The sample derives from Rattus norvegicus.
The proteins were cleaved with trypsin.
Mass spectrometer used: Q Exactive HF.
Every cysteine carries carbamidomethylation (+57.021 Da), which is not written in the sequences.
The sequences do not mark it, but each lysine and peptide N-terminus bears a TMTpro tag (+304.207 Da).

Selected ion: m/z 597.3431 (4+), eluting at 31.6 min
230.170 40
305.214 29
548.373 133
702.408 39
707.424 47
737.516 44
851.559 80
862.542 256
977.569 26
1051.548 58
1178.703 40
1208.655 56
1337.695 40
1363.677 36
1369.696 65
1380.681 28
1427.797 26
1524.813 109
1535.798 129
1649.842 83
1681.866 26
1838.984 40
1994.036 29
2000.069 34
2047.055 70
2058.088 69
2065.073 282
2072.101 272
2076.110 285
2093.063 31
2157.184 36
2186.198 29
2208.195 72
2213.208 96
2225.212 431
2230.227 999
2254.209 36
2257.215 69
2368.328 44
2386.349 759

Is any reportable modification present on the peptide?
The answer is yes: deamidation on N9.

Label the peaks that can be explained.
548.373 (y2) | 862.542 (y5) | 977.569 (y6) | 1208.655 (y9) | 1337.695 (y10) | 1535.798 (y12) | 1649.842 (y13) | 737.516 (b1) | 851.559 (b2) | 1178.703 (b5) | 1524.813 (b9) | 1838.984 (b12) | 2386.349 (precursor) | 305.214 (intact tag)

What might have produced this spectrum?
KNPTESSGN(+0.98)TGRPK [99%]

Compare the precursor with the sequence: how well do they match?
The deviation from the calculated m/z of 597.3431 is 0.0 ppm.